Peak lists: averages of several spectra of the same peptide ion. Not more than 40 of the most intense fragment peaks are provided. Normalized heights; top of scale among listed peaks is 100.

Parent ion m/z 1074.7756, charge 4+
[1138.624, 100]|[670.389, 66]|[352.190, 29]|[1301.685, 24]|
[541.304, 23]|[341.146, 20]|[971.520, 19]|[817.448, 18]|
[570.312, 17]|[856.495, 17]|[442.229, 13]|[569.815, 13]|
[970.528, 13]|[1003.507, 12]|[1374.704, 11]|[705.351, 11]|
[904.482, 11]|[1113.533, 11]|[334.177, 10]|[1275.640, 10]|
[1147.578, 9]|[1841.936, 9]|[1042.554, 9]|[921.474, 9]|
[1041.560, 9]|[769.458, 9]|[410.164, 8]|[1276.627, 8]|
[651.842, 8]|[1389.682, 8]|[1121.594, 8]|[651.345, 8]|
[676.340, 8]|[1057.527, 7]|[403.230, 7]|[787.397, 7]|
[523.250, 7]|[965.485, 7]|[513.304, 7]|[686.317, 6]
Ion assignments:
y11 1138.624
y6 670.389
y12 1301.685
b6 541.304
internal PDQ 341.146
b8 817.448
y11(2+) iso1 570.312
y8 856.495
b5 442.229
y11(2+) 569.815
y9 970.528
b9 904.482
internal AVY 334.177
b11 1147.578
y17 1841.936
y10 iso1 1042.554
y17(2+) 921.474
y10 1041.560
y7 769.458
b12 1276.627
y12(2+) iso1 651.842
y11-NH3 1121.594
y12(2+) 651.345
y3 403.230
a6 513.304
Proposed peptides:
1. AGIEAVYLSGWQ(deam)VAADAN(deam)LAASMYPDQSLYPANSVPAVVER (toss-up)
2. AGIEAVYLSGWQVAADAN(deam)LAASMYPDQ(deam)SLYPANSVPAVVER (toss-up)
Species: Escherichia coli

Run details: Organism: Escherichia coli. Ion dissociation was performed by HCD.